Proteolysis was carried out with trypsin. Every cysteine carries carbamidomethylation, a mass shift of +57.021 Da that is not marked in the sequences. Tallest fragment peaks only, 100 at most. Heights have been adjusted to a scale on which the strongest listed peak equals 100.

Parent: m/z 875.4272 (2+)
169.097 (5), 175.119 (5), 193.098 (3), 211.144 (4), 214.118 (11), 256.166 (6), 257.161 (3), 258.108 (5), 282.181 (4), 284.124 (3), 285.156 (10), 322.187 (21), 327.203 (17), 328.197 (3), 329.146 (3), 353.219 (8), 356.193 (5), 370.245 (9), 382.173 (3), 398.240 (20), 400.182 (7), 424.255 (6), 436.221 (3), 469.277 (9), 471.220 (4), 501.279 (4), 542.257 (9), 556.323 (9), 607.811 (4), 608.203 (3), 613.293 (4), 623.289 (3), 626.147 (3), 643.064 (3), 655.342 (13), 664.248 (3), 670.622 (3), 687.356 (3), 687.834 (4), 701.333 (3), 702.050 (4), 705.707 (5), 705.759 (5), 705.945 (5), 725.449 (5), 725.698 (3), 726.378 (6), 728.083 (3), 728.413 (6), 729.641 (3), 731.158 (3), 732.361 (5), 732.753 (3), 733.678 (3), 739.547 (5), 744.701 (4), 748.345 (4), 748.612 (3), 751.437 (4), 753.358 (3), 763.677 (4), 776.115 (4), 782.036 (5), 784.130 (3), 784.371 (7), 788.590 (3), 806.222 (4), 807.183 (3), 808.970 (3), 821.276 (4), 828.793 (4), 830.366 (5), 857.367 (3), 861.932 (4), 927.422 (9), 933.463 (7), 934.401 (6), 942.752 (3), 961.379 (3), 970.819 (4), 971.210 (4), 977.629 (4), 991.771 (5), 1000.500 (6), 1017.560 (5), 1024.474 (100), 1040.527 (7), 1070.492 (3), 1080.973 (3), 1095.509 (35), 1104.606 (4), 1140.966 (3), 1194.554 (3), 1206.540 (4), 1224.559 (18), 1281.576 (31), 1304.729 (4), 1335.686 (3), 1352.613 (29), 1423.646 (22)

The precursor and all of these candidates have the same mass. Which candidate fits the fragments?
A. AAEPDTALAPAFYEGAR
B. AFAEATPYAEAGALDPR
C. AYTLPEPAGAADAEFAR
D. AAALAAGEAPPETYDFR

Pick D, AAALAAGEAPPETYDFR.

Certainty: almost certain
Explained peaks: 169.097 (int AP) | 175.119 (y1) | 214.118 (b3) | 256.166 (int AAL) | 258.108 (int AGE) | 322.187 (y2) | 327.203 (b4) | 329.146 (int AAGE) | 370.245 (a5) | 398.240 (b5) | 469.277 (b6) | 655.342 (b8) | 726.378 (b9) | 830.366 (y6) | 927.422 (y7) | 1024.474 (y8) | 1095.509 (y9) | 1206.540 (y10-H2O) | 1224.559 (y10) | 1281.576 (y11) | 1352.613 (y12) | 1423.646 (y13)